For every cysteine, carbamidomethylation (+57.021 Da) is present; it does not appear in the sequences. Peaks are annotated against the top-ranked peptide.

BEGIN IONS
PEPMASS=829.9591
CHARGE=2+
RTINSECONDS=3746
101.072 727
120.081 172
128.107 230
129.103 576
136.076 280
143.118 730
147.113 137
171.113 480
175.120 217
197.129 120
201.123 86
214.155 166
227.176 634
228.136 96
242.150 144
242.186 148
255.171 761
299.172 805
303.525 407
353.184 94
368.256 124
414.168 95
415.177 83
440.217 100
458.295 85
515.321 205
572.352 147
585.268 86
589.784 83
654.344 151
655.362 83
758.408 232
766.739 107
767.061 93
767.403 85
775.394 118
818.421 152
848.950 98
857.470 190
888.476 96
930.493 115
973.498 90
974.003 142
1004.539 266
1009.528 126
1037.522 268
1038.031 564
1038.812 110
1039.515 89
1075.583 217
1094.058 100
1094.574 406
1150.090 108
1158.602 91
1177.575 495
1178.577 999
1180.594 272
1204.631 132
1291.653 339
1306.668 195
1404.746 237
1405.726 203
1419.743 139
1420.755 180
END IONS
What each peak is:
  120.081 F immonium
  128.107 a1
  129.103 y1-H2O
  147.113 y1
  227.176 a2
  242.186 y2-H2O
  255.171 b2
  368.256 b3
  458.295 y4
  515.321 y5
  655.362 b6
  758.408 y7
  857.470 y8
  1004.539 y9
  1075.583 y10
  1204.631 y11
  1291.653 y12
  1404.746 y13
Sequence: [Acetyl]-LVISEAFVNEGPTLK
Confidence in the match: 0.80

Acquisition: Organism of origin: Cohnella sp. Sample conditions: strain: 56 VKM B-36720; genome: JAZDQE000000000; material: culture supernatant (secretome); extract: in-gel tryptic digest. The protease used was trypsin. Which instrument and fragmentation? Q Exactive HF and HCD.